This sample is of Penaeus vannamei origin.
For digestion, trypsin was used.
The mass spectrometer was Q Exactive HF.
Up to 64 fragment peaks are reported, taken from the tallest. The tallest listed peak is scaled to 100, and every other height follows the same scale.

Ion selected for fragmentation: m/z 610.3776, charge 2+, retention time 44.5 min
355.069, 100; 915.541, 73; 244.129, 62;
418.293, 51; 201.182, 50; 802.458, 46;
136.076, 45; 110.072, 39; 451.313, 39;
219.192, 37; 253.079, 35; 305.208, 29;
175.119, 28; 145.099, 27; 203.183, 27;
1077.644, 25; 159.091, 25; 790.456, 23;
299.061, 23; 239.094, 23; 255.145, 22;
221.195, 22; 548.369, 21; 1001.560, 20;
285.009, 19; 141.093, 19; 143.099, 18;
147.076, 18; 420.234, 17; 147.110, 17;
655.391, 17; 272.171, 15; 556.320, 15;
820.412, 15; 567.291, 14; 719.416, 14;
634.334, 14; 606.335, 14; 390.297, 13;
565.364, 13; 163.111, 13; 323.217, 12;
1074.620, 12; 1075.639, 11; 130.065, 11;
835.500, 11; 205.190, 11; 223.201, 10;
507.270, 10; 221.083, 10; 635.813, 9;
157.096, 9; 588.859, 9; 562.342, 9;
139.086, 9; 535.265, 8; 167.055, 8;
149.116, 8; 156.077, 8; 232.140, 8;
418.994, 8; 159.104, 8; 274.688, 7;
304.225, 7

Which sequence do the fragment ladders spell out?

With a charge of 2+, the precursor at m/z 610.3776 amounts to 1218.741 Da as a neutral molecule.

Reading the y ions from the C-terminus, with water plus a proton (19.018) as the start:
y1 175.119: +156.101 = R
y2 272.171: +97.052 = P
y ion 556.320: +284.149 = a gap that may be Q + R (this step gives no order)
y ion 655.391: +99.071 = V
y ion 802.458: +147.067 = F
Going from the last y ion to the whole peptide (MH+): 417.29 = L/I with the terminal +304.21

b ladder (N-terminus first), start = proton (1.007):
b1 418.293: +417.286 = L/I with the terminal +304.21
b2 565.364: +147.071 = F
b ion 835.500: +270.136 = a gap that may be N + R (this step gives no order)
Last b ion to MH+ minus water: 366.24 = an open gap

From b 835.500, y 556.320 and the neutral mass: 171.06 = a gap that may be G + N (this step gives no order)
From b 835.500, y 272.171 and the neutral mass: 113.08 = L/I

The steps fix (itraq8)-LFV[171.06 Da]LPR, where a mass stands for residues that they leave open. I and L are not distinguished.

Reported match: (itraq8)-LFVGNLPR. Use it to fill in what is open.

171.06: GN, 171.064 by calculation
Whole peptide: calculated 1218.739 Da, measured 1218.741.

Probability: 0.99
What each peak is: 175.119 -> y1; 272.171 -> y2; 556.320 -> y5; 655.391 -> y6; 802.458 -> y7; 418.293 -> b1; 565.364 -> b2; 835.500 -> b5; 255.145 -> y2-NH3; 390.297 -> a1